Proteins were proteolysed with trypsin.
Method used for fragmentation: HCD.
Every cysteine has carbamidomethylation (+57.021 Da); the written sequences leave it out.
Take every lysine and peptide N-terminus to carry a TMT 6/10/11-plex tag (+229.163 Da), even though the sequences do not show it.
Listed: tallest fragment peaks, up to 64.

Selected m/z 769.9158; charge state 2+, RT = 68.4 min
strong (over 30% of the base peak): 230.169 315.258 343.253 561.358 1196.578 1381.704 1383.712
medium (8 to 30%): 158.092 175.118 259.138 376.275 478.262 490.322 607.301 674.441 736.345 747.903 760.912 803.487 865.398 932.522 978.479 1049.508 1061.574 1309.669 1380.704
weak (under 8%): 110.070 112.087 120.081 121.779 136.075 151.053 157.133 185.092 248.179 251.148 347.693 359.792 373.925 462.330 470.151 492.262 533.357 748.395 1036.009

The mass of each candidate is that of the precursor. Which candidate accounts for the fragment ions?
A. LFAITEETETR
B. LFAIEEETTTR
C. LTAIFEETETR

The answer is B. The number of matched b and y ions is 9 for A, 15 for B and 3 for C.

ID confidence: 0.99
Ion assignments: 112.087 immonium R-NH3; 120.081 immonium F; 158.092 y1-NH3; 175.118 y1; 230.169 cleaved tag; 259.138 y2-NH3; 315.258 a1; 343.253 b1; 462.330 a2; 478.262 y4; 490.322 b2; 533.357 a3; 561.358 b3; 607.301 y5; 674.441 b4; 736.345 y6; 760.912 parent-H2O^2+; 803.487 b5; 865.398 y7; 932.522 b6; 978.479 y8; 1049.508 y9; 1061.574 b7; 1196.578 y10